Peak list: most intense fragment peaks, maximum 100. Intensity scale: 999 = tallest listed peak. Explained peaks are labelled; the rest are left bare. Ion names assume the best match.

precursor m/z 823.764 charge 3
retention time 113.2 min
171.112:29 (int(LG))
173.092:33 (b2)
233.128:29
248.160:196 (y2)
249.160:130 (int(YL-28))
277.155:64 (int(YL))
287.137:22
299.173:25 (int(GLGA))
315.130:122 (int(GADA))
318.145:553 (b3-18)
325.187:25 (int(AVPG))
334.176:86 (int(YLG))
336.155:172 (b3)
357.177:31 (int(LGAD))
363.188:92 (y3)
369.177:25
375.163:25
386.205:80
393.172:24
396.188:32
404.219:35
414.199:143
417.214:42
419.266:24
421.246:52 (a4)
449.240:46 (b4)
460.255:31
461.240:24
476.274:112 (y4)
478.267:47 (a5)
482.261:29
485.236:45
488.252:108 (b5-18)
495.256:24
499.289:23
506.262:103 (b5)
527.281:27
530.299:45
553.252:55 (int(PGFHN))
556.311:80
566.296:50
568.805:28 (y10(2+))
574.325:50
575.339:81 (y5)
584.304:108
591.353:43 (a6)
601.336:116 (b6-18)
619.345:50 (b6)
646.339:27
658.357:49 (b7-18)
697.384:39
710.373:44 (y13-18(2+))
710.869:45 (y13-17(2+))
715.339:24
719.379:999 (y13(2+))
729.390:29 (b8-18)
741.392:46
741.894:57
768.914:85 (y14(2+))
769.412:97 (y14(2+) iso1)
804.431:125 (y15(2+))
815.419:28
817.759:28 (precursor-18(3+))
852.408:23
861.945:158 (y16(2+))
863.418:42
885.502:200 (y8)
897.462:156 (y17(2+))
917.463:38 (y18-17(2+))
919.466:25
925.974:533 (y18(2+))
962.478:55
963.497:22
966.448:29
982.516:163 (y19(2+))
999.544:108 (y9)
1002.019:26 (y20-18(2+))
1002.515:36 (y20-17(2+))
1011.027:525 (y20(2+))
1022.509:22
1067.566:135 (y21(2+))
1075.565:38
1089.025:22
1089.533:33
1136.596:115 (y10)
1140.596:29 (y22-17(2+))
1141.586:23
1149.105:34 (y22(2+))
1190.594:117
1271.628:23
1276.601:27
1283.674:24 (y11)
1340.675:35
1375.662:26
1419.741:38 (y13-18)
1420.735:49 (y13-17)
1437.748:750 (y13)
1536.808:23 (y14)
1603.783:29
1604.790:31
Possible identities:
  ATYLGLGADAVPGFHNPNVVIDTK (prob. 99%)
Molecular formula: C112H173N29O34
Intensity explained: 79%
Bond coverage: 18 of 23
Protein: Amidohydrolase (CLOSTASPAR_00579, C0CUD0)
Taxon: [Clostridium] asparagiforme
Measured neutral mass: 2468.270 Da
Residues the ladder does not order: A1-T2, P12-G13, P17-V19, T23-K24

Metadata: Experimental condition: material: cell lysate; treatment: vehicle (DMSO); time: 4 h. Proteins were proteolysed with trypsin. Recorded on Orbitrap Fusion.